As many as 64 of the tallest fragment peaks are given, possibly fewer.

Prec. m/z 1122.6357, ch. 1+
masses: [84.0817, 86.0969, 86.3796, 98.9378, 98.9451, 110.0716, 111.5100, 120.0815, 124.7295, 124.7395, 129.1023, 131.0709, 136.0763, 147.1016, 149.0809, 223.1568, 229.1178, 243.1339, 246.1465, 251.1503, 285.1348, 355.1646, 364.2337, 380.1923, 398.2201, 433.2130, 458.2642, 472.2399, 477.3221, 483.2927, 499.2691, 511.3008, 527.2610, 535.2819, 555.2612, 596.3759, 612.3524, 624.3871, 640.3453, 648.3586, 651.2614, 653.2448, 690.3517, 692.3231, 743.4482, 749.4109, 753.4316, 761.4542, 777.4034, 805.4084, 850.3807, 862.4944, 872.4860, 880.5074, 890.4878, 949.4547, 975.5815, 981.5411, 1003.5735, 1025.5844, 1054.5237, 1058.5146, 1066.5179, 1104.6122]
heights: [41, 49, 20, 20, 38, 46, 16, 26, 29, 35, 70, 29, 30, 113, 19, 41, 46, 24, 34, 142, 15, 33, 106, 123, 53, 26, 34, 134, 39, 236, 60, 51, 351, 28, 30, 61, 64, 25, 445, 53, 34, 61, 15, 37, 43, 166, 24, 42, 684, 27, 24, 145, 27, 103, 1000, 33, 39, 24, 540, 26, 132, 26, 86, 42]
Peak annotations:
mz,ion
483.29,y4
596.38,y5
743.45,y6
880.51,y7
243.13,b2
380.19,b3
527.26,b4
640.35,b5
777.40,b6
890.49,b7
1003.57,b8
862.49,y7-H2O
872.49,b7-H2O
499.27,a4
612.35,a5
749.41,a6
975.58,a8
1104.61,parent-H2O
223.16,internal-IH-CO
251.15,internal-IH
285.13,internal-HF
364.23,internal-IHI
398.22,internal-HFI
477.32,internal-IHII
511.30,internal-FIHI
86.10,immonium L/I
110.07,immonium H
120.08,immonium F
ID: IEHFIHIIT [0.70]; or IEHFIHLIT [0.30]
I/L variants: identical fragment masses.

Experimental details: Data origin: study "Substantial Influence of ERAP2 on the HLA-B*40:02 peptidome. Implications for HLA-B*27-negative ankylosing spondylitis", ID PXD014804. The biological source of the sample is Homo sapiens. Sample details: strain: HMy2.C1R transfected with HLA-B*40:02; material: B lymphoblastoid cells; extract: HLA class I-bound peptides (W6/32 immunoaffinity, acid elution). Enzyme: none (no digestion step). Spectra were acquired by HCD fragmentation; the instrument was Q Exactive.